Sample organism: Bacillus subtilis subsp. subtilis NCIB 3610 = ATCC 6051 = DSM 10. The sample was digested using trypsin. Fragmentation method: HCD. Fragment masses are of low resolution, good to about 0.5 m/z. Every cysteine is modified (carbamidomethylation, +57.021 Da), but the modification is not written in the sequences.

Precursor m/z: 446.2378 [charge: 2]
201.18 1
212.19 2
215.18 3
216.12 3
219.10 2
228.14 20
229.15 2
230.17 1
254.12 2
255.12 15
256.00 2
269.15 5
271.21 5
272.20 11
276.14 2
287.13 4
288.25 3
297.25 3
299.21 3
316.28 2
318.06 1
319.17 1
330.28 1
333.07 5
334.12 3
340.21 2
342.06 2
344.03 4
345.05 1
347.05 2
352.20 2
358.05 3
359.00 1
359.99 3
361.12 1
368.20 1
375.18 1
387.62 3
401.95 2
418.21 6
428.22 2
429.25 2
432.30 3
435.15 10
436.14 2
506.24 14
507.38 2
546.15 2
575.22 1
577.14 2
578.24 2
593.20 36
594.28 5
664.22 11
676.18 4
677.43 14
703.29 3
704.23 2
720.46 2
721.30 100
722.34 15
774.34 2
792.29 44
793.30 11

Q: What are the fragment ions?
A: 272.20 (y2 +PR); 435.15 (y3 +Y); 506.24 (y4 +A); 593.20 (y5 +S); 664.22 (y6 +A); 721.30 (y7 +G); 792.29 (y8 +A); 228.14 (b3 +VAG); 299.21 (b4 +A); 255.12 (y2-NH3); 418.21 (y3-NH3); 703.29 (y7-H2O); 436.14 (y3 13C); 507.38 (y4 13C); 594.28 (y5 13C); 722.34 (y7 13C); 793.30 (y8 13C)

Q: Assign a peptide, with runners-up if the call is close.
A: VAGASAYPR (confidence 0.99)

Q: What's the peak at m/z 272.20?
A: At m/z 272.20: y2, corresponding to the last 2 residues (PR), charge 1+.

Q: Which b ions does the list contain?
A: b3 and b4.

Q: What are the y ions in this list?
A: y2, y3, y4, y5, y6, y7 and y8.

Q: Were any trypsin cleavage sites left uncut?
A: No site was missed.